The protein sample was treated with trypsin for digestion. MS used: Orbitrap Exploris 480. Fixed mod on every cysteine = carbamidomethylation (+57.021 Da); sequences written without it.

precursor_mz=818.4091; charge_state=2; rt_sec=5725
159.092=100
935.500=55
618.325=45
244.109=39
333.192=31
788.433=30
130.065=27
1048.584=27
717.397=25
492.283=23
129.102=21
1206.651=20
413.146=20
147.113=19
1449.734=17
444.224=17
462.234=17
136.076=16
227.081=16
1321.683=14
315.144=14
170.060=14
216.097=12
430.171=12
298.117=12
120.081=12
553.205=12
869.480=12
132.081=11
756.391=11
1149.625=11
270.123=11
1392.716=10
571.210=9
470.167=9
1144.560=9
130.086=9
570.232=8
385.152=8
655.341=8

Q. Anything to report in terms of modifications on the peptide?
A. Negative.

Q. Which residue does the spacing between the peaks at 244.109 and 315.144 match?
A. The spacing of 71.035 matches alanine (A), whose residue mass is 71.037.

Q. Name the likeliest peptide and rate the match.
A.
1. WGADGTIFAVGVEWK (almost certain)

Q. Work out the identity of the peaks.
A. F immonium (120.081); y1-H2O (129.102); y1-NH3 (130.086); y1 (147.113); W immonium (159.092); b2 (244.109); b3 (315.144); y2 (333.192); b4 (430.171); y3-H2O (444.224); y3 (462.234); b6-H2O (570.232); y5 (618.325); y6 (717.397); y7 (788.433); y8 (935.500); y9 (1048.584); y10 (1149.625); y11 (1206.651); y12 (1321.683); y13 (1392.716); y14 (1449.734)
Probably mixed in: IKDDIDISTGLGDEILTYPFTK (3+), giving y4 (492.283); y5 (655.341); y6 (756.391); y7 (869.480)